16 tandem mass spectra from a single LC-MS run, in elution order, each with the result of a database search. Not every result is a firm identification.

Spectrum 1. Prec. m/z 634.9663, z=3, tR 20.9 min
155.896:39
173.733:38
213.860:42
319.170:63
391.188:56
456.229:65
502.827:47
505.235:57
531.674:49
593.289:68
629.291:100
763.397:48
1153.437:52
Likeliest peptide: RGTQSHNNNMGLHHSGR, probability 0.90
PTMs: none | Monoisotopic mass: 1901.8776 Da | Error: -0.3 ppm | Bond coverage: 6 of 16
Fragment assignments: 319.17 = y3 | 391.19 = b7^2 | 456.23 = y4 | 505.24 = b9^2 | 593.29 = y5 | 629.29 = prec-17^3 | 763.40 = y7

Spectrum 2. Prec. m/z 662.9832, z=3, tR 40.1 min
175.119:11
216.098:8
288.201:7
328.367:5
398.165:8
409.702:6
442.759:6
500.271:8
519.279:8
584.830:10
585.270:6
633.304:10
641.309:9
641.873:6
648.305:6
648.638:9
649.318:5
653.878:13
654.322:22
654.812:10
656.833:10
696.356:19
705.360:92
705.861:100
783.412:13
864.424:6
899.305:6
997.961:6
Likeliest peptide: no confident match

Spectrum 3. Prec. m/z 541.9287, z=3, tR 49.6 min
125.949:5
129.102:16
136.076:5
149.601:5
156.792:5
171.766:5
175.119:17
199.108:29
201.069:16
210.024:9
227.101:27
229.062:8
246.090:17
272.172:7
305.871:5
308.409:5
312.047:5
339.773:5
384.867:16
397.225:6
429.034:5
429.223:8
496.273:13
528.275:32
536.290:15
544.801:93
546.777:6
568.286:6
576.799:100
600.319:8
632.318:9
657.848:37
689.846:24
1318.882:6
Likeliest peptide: MNPEPPTPGM(ox)PQRR, probability 0.90
PTMs: oxidation on M10 | Monoisotopic mass: 1622.7657 Da | Error: -0.9 ppm | Bond coverage: 5 of 13
Fragment assignments: 175.12 = y1 | 229.06 = b2-17 | 246.09 = b2 | 397.23 = y7-64^2 | 429.22 = y7^2 | 496.27 = y9-64^2 | 528.28 = y9^2 | 544.80 = y10-64^2 | 568.29 = y10-17^2 | 576.80 = y10^2 | 632.32 = y11-18^2 | 657.85 = y12-64^2 | 689.85 = y12^2

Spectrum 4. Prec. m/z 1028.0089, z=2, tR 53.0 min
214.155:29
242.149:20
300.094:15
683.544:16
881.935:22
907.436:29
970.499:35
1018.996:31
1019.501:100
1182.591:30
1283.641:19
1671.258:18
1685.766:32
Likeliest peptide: QIKGTEDTPDNRPQAQISG, probability 0.90
PTMs: none | Monoisotopic mass: 2054.0029 Da | Error: +0.2 ppm | Bond coverage: 5 of 18 | Protein match: Ribosomal protein L23 (ECC02_003603, A0A7J6Y9U7)
Fragment assignments: 214.16 = a2 | 242.15 = b2 | 881.94 = b16-17^2 | 907.44 = y17^2 | 970.50 = b9 | 1019.00 = prec-18^2 | 1019.50 = prec-17^2 | 1182.59 = y11 | 1283.64 = y12 | 1685.77 = y16

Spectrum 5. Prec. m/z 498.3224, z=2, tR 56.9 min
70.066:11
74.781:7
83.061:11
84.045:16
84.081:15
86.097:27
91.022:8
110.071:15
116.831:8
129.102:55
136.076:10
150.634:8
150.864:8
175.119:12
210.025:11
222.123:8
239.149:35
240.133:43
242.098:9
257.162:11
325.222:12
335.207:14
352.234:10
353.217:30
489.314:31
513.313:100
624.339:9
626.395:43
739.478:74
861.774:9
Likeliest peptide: QKILPQIR, probability 0.85
PTMs: none | Monoisotopic mass: 994.6287 Da | Error: +1.5 ppm | Bond coverage: 4 of 7
Fragment assignments: 70.07 = imm. P | 84.05 = imm. Q-17 | 84.08 = imm. K-17 | 86.10 = imm. L/I | 175.12 = y1 | 239.15 = b2-18 | 240.13 = b2-17 | 257.16 = b2 | 352.23 = b3-18 | 353.22 = b3-17 | 489.31 = prec-18^2 | 513.31 = y4 | 626.40 = y5 | 739.48 = y6

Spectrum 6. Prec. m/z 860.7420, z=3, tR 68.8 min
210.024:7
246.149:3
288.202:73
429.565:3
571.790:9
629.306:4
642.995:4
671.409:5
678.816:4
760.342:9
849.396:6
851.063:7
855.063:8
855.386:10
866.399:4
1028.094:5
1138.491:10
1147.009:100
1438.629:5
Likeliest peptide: MKENATRYPMSEHRPGEYDIR, probability 0.60
Fragment assignments: 288.20 = y2 | 571.79 = y9^2 | 849.40 = y7 | 855.06 = prec-17^3 | 866.40 = b14^2 | 1138.49 = b19-17^2 | 1147.01 = b19^2 | 1438.63 = b12

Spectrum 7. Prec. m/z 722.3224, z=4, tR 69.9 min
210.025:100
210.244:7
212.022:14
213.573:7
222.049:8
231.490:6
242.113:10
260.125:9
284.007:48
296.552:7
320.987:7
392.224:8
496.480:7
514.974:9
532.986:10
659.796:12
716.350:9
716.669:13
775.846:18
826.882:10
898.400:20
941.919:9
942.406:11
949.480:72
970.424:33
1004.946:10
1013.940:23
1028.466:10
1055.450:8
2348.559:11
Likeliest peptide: TSAIEADATSGSGSTTMEEEQRQQSER, probability 0.90
PTMs: none | Monoisotopic mass: 2885.2581 Da | Error: +0.8 ppm | Bond coverage: 7 of 26
Fragment assignments: 242.11 = b3-18 | 260.13 = b3 | 659.80 = y10^2 | 775.85 = y12^2 | 898.40 = y15^2 | 941.92 = y16^2 | 970.42 = y17^2 | 1004.95 = y18-18^2 | 1013.94 = y18^2 | 1055.45 = y19-18^2

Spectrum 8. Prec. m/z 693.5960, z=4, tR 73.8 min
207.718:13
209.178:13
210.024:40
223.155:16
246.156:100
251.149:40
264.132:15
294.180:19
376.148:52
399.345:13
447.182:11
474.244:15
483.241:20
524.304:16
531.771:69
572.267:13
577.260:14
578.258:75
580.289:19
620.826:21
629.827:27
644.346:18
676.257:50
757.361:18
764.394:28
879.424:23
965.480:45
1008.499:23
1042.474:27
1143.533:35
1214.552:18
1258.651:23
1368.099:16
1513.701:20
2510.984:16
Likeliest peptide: LHTAGRDDVPPVPTTATYDTEQMKK, probability 0.90
PTMs: none | Monoisotopic mass: 2770.3596 Da | Error: -1.7 ppm | Bond coverage: 10 of 24
Fragment assignments: 223.16 = a2 | 251.15 = b2 | 294.18 = int(VPP) | 474.24 = b9-18^2 | 483.24 = b9^2 | 531.77 = b10^2 | 572.27 = y9^2 | 580.29 = b11^2 | 620.83 = b12-18^2 | 629.83 = b12^2 | 757.36 = y13^2 | 764.39 = y6 | 879.42 = y7 | 965.48 = b9 | 1042.47 = y8 | 1143.53 = y9 | 1214.55 = y10 | 1258.65 = b12 | 1513.70 = y13

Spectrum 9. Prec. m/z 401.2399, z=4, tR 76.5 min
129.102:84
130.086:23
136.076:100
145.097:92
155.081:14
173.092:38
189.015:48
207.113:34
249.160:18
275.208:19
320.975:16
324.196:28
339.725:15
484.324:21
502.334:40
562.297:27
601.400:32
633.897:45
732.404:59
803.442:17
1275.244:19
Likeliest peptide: TAYLREIGPVNIKK, probability 0.90
PTMs: none | Monoisotopic mass: 1600.9301 Da | Error: +0.3 ppm | Bond coverage: 5 of 13
Fragment assignments: 129.10 = y1-18 | 130.09 = y1-17 | 136.08 = imm. Y | 145.10 = a2 | 155.08 = b2-18 | 173.09 = b2 | 275.21 = y2 | 484.32 = y4-18 | 502.33 = y4 | 562.30 = int(YLRE) | 601.40 = y5 | 633.90 = y11^2

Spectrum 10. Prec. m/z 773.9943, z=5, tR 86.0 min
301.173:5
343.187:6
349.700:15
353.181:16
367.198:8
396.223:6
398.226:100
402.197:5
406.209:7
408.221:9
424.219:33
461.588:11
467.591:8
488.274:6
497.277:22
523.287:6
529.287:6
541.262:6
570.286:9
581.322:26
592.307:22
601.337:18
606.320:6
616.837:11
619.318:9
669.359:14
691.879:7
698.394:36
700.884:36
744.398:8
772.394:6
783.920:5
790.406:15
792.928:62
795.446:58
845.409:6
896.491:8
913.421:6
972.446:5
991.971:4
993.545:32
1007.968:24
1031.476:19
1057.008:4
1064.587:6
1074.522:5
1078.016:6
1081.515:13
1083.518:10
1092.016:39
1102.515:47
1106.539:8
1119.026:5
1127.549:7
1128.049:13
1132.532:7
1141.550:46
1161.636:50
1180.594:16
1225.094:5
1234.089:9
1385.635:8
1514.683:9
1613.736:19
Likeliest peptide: LADYRPEGEAPGEEVKSDAPAVPSPAAPAPTPPPSGGKR, probability 0.99
PTMs: none | Monoisotopic mass: 3864.9282 Da | Error: +1.8 ppm | Bond coverage: 21 of 38 | Protein match: Dihydrolipoamide acetyltransferase (ECC02_009508, A0A7J6XTZ5)
Fragment assignments: 301.17 = y6^2 | 349.70 = y7^2 | 353.18 = int(PSPA) | 367.20 = int(PAPT) | 398.23 = y8^2 | 402.20 = int(KSDA) | 408.22 = int(PAAPA) | 424.22 = int(PSPAA) | 467.59 = y15^3 | 488.27 = y10-18^2 | 497.28 = y10^2 | 581.32 = y12^2 | 601.34 = y6 | 616.84 = y13^2 | 619.32 = b5 | 691.88 = y15-18^2 | 698.39 = y7 | 700.88 = y15^2 | 744.40 = y16^2 | 783.92 = y17-18^2 | 792.93 = y17^2 | 795.45 = y8 | 845.41 = b7 | 896.49 = y9 | 972.45 = b18^2 | 993.55 = y10 | 1007.97 = b19^2 | 1031.48 = b9 | 1064.59 = y11 | 1074.52 = a10 | 1092.02 = b21^2 | 1102.52 = b10 | 1132.53 = b22-18^2 | 1141.55 = b22^2 | 1161.64 = y12 | 1385.64 = b13 | 1514.68 = b14 | 1613.74 = b15

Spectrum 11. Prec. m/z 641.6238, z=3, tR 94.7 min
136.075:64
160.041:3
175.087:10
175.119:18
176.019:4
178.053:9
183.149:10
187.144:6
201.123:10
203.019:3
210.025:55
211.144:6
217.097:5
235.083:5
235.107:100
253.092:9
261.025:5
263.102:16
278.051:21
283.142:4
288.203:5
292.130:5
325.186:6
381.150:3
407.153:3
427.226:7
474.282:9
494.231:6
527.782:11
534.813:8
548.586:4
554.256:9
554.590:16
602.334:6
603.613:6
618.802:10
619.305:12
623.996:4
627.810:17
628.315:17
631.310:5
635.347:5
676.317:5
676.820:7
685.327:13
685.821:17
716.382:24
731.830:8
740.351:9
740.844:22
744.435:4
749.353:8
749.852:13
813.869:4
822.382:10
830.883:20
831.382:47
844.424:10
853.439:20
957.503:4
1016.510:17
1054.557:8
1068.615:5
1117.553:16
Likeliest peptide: DFYQDHTYHNQWIR, probability 0.99
PTMs: none | Monoisotopic mass: 1921.8496 Da | Error: -0.0 ppm | Bond coverage: 11 of 13
Fragment assignments: 136.08 = imm. Y | 175.12 = y1 | 235.11 = a2 | 253.09 = int(DH) | 263.10 = b2 | 288.20 = y2 | 292.13 = int(YQ) | 381.15 = int(QDH) | 407.15 = int(YQD) | 427.23 = y6^2 | 474.28 = y3 | 554.26 = y12^3 | 554.59 = y12^3 13C | 618.80 = y9-18^2 | 619.31 = y9-18^2 13C | 627.81 = y9^2 | 628.32 = y9^2 13C | 676.32 = y10-18^2 | 676.82 = y10-18^2 13C | 685.33 = y10^2 | 716.38 = y5 | 740.35 = y11-18^2 | 740.84 = y11-17^2 | 749.35 = y11^2 | 749.85 = y11^2 13C | 830.88 = y12^2 | 853.44 = y6 | 1016.51 = y7 | 1117.55 = y8

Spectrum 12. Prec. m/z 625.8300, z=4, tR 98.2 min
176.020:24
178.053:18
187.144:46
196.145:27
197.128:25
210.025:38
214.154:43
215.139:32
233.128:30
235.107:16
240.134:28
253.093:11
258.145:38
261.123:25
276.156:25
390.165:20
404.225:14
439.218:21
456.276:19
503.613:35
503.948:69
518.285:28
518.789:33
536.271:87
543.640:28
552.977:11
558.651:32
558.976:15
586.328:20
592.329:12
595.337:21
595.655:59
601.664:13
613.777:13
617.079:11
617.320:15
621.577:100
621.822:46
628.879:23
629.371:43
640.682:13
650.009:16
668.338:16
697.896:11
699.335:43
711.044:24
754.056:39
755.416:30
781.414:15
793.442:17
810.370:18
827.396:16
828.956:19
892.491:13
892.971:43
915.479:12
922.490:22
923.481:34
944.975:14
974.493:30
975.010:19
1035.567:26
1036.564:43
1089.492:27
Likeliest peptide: QIEKLPRPQALHDFQYPYEK, probability 0.90
PTMs: none | Monoisotopic mass: 2499.2910 Da | Error: -0.1 ppm | Bond coverage: 8 of 19
Fragment assignments: 214.15 = a2 | 233.13 = int(YP-28) | 253.09 = int(HD) | 258.15 = y2-18 | 261.12 = int(YP) | 276.16 = y2 | 390.17 = int(PYE) | 439.22 = y3 | 536.27 = y4 | 558.65 = b14^3 | 595.34 = b5-17 | 613.78 = y9^2 | 621.58 = prec-17^4 | 621.82 = prec-17^4 13C | 628.88 = b11-18^2 | 629.37 = b11-17^2 | 697.90 = b12-17^2 | 699.34 = y5 | 755.42 = b13-17^2 | 810.37 = y6-17 | 827.40 = y6 | 828.96 = b14-17^2 | 892.49 = b15-18^2 | 892.97 = b15-17^2 | 944.98 = y15^2 | 974.49 = b16-17^2 | 1089.49 = y8

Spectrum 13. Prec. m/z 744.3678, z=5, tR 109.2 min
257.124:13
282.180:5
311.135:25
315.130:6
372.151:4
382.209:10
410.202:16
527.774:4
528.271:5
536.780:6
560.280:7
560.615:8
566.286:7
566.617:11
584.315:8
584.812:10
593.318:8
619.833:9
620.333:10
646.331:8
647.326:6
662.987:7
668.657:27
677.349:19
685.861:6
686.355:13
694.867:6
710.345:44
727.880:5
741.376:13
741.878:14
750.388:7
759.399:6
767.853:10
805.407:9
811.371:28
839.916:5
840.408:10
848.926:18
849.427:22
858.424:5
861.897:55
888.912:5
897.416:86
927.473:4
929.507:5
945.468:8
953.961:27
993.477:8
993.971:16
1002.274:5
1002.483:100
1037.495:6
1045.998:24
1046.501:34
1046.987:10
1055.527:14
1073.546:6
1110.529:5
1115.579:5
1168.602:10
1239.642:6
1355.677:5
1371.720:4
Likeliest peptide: QQAVVDRFQIADQQSPLATSDGMGREELAHTYR, probability 0.90
PTMs: none | Monoisotopic mass: 3716.7965 Da | Error: +1.6 ppm | Bond coverage: 14 of 32
Fragment assignments: 257.12 = b2 | 282.18 = int(PLA) | 311.14 = b3-17 | 315.13 = int(ADQ) | 372.15 = int(DQQ) | 410.20 = b4-17 | 527.77 = b9-18^2 | 528.27 = b9-17^2 | 536.78 = b9^2 | 584.32 = b10-18^2 | 584.81 = b10-17^2 | 593.32 = b10^2 | 619.83 = b11-18^2 | 620.33 = b11-17^2 | 647.33 = y5 | 668.66 = y18^3 | 677.35 = b12-18^2 | 686.36 = b12^2 | 710.35 = y12^2 | 741.38 = b13-18^2 | 741.88 = b13-17^2 | 750.39 = b13^2 | 767.85 = y13^2 | 805.41 = b14-18^2 | 811.37 = y14^2 | 848.93 = b15-18^2 | 849.43 = b15-18^2 13C | 861.90 = y15^2 | 888.91 = y16-17^2 | 897.42 = y16^2 | 927.47 = b8-17 | 953.96 = y17^2 | 993.48 = y18-18^2 | 993.97 = y18-17^2 | 1002.48 = y18^2 | 1037.50 = y19-17^2 | 1046.00 = y19^2 | 1046.50 = y19^2 13C | 1055.53 = b9-17 | 1168.60 = b10-17 | 1239.64 = b11-17

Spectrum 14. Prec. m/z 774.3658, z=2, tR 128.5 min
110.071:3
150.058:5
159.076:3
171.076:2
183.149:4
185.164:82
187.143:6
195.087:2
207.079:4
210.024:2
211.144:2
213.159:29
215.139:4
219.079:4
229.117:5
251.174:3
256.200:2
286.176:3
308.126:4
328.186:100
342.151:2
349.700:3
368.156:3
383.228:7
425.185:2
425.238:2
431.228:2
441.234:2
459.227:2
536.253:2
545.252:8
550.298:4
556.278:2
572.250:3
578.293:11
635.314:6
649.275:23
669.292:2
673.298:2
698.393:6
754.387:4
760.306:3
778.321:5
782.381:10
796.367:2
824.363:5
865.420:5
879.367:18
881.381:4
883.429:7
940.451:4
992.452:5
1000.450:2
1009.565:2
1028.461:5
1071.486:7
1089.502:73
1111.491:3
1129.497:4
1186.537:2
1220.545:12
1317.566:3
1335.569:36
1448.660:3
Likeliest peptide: unknown

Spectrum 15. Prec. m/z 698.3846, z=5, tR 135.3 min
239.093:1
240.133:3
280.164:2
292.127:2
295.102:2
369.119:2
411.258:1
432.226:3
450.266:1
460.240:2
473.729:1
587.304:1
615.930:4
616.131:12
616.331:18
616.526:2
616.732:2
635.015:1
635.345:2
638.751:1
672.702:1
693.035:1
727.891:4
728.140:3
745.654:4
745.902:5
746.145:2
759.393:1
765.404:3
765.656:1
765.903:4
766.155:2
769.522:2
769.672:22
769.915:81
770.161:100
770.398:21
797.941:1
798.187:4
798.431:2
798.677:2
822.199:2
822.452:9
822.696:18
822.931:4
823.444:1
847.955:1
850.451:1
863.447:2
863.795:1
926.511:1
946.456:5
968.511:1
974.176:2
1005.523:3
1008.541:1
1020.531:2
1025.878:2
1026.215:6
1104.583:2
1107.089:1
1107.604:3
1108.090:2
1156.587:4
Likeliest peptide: no reliable match

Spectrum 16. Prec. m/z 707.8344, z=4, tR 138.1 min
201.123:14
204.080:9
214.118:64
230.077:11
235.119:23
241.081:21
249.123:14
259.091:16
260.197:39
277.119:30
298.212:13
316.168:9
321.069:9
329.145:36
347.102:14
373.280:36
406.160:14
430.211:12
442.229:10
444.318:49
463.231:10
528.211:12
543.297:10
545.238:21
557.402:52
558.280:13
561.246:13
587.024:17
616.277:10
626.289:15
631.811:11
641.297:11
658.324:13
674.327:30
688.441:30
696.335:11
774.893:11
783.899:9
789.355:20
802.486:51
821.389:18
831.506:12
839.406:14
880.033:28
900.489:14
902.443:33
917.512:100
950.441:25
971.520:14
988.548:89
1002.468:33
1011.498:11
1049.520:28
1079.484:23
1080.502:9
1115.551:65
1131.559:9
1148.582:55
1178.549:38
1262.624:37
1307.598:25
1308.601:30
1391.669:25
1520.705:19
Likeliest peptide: NVDIPHYYLFEEC(cam)C(cam)ADNMLALIK, probability 0.99
PTMs: carbamidomethylation on C13 and carbamidomethylation on C14 | Monoisotopic mass: 2827.3019 Da | Error: +2.3 ppm | Bond coverage: 18 of 22
Fragment assignments: 214.12 = b2 | 230.08 = int(DN) | 235.12 = int(PH) | 241.08 = int(EE-18) | 249.12 = int(FE-28) | 259.09 = int(EE) | 260.20 = y2 | 277.12 = int(FE) | 298.21 = int(LAL) | 316.17 = int(MLA) | 321.07 = int(C(cam)C(cam)) | 329.15 = b3 | 347.10 = int(C(cam)AD) | 373.28 = y3 | 406.16 = int(FEE) | 430.21 = int(NMLA) | 442.23 = b4 | 444.32 = y4 | 463.23 = int(DIPH) | 557.40 = y5 | 558.28 = b9^2 | 561.25 = int(PHYY) | 631.81 = b10^2 | 658.32 = b6-18 | 674.33 = int(PHYYL) | 688.44 = y6 | 696.34 = b11^2 | 802.49 = y7 | 821.39 = b7-18 | 839.41 = b7 | 900.49 = y8-17 | 917.51 = y8 | 971.52 = y9-17 | 988.55 = y9 | 1002.47 = b8 | 1115.55 = b9 | 1131.56 = y10-17 | 1148.58 = y10 | 1262.62 = b10 | 1308.60 = y11 | 1391.67 = b11 | 1520.71 = b12

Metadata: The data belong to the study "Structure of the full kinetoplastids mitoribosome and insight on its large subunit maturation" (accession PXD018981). The study covers Leishmania tarentolae and Trypanosoma cruzi cruzi. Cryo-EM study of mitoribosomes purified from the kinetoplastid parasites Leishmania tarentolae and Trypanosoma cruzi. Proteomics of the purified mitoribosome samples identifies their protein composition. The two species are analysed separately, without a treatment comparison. The proteins underwent trypsin digestion. Mass spectrometer used: Q Exactive.